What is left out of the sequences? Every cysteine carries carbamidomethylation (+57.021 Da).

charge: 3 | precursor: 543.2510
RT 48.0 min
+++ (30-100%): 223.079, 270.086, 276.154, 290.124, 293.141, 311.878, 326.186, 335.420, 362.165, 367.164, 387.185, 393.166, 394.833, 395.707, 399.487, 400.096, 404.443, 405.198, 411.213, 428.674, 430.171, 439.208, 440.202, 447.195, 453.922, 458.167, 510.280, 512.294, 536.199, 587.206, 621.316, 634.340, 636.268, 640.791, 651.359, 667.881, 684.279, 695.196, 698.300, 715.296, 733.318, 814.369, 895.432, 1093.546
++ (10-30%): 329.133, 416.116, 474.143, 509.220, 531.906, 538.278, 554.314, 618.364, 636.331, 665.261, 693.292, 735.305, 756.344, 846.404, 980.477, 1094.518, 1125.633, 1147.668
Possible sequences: {"DEPGHFVLPCAEEK": "90%"}
Mods: only the fixed ones | Molecular formula: C71H106N18O24S | Theoretical neutral mass: 1626.7348 Da | Explained intensity: 27% | Stretches of unproven order: D1-H5, F6-V7, C10-A11, E13-K14
Identified fragments: 276.15 [y2]; 367.16 [y6++]; 387.19 [y3-H2O]; 405.20 [y3]; 439.21 [b8-H2O++]; 458.17 [internal PCAE]; 536.20 [b5]; 538.28 [internal PGHFV]; 636.27 [y5]; 651.36 [internal PGHFVL]; 665.26 [b6-H2O]; 715.30 [y6-H2O]; 733.32 [y6]; 846.40 [y7]; 895.43 [b8]

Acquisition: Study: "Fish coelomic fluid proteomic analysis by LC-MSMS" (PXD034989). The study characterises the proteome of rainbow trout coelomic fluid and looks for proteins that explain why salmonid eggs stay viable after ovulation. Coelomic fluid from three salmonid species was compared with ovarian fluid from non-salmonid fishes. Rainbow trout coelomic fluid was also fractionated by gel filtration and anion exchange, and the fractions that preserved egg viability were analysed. The enzyme used for digestion was trypsin. The instrument used was timsTOF Pro.